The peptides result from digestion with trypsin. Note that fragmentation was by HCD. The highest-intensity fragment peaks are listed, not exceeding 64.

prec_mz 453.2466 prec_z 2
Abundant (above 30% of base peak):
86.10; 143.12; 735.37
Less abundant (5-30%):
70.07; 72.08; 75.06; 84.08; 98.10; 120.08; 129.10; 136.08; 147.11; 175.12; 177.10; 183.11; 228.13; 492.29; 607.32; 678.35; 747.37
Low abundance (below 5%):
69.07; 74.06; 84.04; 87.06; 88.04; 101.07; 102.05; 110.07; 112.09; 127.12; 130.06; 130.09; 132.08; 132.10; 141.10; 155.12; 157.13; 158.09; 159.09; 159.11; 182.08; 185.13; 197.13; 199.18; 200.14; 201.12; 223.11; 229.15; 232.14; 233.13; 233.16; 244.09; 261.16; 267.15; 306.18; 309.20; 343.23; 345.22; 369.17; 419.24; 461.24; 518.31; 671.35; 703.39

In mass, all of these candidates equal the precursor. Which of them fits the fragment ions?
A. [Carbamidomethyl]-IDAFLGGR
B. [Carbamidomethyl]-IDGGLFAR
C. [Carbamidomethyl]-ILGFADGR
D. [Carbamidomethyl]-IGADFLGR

Choice D, [Carbamidomethyl]-IGADFLGR. Compare the matched b and y ions: 3 for A, 2 for B, 3 for C and 8 for D.

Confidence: probable, 85%
Matched peaks:
* 86.10 = immonium L/I
* 88.04 = immonium D
* 112.09 = immonium R-NH3
* 120.08 = immonium F
* 143.12 = a1
* 158.09 = y1-NH3
* 175.12 = y1
* 200.14 = a2
* 228.13 = b2
* 232.14 = y2
* 233.16 = int(FL-CO)
* 244.09 = int(GAD)
* 261.16 = int(FL)
* 345.22 = y3
* 492.29 = y4
* 607.32 = y5
* 678.35 = y6
* 735.37 = y7